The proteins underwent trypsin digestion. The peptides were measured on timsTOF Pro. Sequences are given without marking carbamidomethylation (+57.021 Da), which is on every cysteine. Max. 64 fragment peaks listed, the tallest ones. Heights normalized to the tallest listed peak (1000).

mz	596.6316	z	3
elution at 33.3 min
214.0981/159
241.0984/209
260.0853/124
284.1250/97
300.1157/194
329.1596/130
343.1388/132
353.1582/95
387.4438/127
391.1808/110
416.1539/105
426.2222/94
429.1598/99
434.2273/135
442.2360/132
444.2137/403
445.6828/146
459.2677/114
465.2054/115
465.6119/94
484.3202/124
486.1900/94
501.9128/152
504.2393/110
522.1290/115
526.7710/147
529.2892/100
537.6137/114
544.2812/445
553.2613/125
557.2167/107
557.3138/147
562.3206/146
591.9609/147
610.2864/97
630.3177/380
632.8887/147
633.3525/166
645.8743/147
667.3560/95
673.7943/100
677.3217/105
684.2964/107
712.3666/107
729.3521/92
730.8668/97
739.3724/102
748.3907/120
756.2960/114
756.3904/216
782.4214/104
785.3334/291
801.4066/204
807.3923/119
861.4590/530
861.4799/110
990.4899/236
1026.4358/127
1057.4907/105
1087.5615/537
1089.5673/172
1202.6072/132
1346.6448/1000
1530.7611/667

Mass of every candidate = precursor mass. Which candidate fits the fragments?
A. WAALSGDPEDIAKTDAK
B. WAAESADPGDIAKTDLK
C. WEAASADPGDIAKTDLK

Option: A; peptide: WAALSGDPEDIAKTDAK. Matched b and y ion counts: 12 for A, 4 for B and 2 for C.

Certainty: very strong
Fragment assignments: 260.09 = internal SGD, 329.16 = b3, 434.23 = y4, 544.28 = y10++, 562.32 = y5, 630.32 = y12++, 633.35 = y6, 801.41 = y16++, 861.46 = y8, 1087.56 = y10, 1202.61 = y11, 1346.64 = y13, 1530.76 = y15